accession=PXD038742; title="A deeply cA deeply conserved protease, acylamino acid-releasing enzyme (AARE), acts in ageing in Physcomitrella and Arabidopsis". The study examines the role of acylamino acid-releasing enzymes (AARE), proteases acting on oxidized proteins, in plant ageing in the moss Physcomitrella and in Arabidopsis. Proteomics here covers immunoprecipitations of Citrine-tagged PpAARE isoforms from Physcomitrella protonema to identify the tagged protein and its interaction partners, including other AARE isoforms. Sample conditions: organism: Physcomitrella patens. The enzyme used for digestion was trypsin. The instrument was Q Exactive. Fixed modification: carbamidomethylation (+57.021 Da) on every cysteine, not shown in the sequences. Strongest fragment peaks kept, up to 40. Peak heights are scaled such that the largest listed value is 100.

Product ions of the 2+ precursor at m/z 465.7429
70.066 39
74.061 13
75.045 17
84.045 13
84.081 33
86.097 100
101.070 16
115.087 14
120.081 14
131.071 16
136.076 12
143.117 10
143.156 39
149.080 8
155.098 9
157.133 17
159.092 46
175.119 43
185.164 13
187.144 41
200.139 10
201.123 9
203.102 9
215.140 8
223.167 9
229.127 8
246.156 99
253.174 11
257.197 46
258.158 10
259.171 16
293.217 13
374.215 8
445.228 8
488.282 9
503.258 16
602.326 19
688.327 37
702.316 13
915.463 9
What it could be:
1) AAWVEAQR [99%]
Elemental formula: C41H63N13O12 | Error: -0.7 ppm | Intensity explained: 20% | Observed mass: 929.471 Da
Peak assignments:
| m/z | ion |
|---|---|
| 175.119 | y1+ |
| 374.215 | y3+ |
| 503.258 | y4+ |
| 602.326 | y5+ |
| 115.087 | a2+ |
| 84.045 | immonium E-H2O |
| 101.070 | immonium Q |
| 159.092 | immonium W |